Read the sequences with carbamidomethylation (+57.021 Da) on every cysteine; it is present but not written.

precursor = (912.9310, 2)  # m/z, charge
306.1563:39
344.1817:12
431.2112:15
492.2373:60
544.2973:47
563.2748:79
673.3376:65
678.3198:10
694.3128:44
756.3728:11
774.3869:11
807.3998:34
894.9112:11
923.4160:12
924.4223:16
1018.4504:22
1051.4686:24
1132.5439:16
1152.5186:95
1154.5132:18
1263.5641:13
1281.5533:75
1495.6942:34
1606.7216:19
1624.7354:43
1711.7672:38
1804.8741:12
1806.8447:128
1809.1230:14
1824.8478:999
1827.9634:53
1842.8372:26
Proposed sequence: LSEK[hydroxyisobutyryl]ETEDLMAWMR
Estimated probability: 0.90
Calculated mass: 1823.8434 Da; Precursor mass error: +2.2 ppm; Matched intensity: 84%; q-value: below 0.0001; From protein: Heat shock protein 75 kDa, mitochondrial (Trap1, Q9CQN1); Protein positions: 576-589; Neutral mass: 1823.847 Da
Peak labels:
306.1563:39 = y2
344.1817:12 = n/a
431.2112:15 = internal SEK[hydroxyisobutyryl]
492.2373:60 = y3
544.2973:47 = b4
563.2748:79 = y4
673.3376:65 = b5
678.3198:10 = n/a
694.3128:44 = y5
756.3728:11 = b6-H2O
774.3869:11 = b6
807.3998:34 = y6
894.9112:11 = n/a
923.4160:12 = n/a
924.4223:16 = n/a
1018.4504:22 = b8
1051.4686:24 = y8
1132.5439:16 = n/a
1152.5186:95 = y9
1154.5132:18 = n/a
1263.5641:13 = n/a
1281.5533:75 = y10
1495.6942:34 = y11
1606.7216:19 = y12-H2O
1624.7354:43 = y12
1711.7672:38 = y13
1804.8741:12 = n/a
1806.8447:128 = n/a
1809.1230:14 = n/a
1824.8478:999 = prec
1827.9634:53 = n/a
1842.8372:26 = n/a

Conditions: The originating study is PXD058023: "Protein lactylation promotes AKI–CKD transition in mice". Sample from Mus musculus. The sample: material: kidney. Enzyme used for proteolysis: trypsin. The mass spectrometer was timsTOF Pro. Fragment m/z values are singly charged equivalents where a charge could be assigned, and as recorded otherwise.